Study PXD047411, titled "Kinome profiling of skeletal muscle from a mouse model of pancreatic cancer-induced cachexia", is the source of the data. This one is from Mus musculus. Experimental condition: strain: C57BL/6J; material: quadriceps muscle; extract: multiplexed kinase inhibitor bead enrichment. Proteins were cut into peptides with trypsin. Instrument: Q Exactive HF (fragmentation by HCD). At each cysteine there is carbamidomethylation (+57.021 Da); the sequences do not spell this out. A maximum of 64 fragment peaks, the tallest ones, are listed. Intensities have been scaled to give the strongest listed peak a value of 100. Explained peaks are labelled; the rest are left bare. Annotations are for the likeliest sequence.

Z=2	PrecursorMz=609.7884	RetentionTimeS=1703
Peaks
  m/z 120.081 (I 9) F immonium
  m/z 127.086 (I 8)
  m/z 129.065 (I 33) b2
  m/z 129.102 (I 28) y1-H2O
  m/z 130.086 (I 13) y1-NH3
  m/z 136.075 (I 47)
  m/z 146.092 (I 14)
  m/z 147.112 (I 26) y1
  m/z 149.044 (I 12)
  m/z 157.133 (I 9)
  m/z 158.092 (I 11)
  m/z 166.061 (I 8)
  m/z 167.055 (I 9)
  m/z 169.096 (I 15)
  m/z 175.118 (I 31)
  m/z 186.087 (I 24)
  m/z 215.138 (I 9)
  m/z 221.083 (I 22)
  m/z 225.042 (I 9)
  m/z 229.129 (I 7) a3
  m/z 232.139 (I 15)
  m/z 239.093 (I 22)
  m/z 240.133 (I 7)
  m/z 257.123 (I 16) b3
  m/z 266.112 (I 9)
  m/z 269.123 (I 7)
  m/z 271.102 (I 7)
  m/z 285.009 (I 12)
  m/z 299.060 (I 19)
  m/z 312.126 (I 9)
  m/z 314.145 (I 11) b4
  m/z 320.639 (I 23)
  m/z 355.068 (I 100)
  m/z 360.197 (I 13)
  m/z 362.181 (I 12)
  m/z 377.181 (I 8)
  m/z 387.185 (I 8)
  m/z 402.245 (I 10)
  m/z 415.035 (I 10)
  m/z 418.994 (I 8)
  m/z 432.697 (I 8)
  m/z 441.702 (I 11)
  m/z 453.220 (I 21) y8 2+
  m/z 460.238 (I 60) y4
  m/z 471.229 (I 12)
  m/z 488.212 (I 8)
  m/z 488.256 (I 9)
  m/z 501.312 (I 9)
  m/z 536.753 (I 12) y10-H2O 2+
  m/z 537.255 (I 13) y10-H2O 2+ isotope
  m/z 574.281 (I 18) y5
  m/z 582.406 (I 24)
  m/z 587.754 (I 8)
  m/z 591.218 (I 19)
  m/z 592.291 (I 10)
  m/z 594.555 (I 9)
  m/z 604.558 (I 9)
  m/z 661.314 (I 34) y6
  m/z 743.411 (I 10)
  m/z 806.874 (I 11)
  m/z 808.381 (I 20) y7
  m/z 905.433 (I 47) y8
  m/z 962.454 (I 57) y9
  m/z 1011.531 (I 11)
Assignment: AGQGPFSNPSEK - confident, 99%
Modifications: none
Molecular formula: C52H79N15O19
Precursor error: -4.4 ppm
Cleavages seen: 8 of 11
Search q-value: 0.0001
Protein match: Striated muscle-specific serine/threonine-protein kinase (Speg, Q62407)
Location: 2757-2768
Protein's organism: Mus musculus
Neutral mass: 1217.562 Da
Order not fixed by the main ion series: A1-G2, P9-E11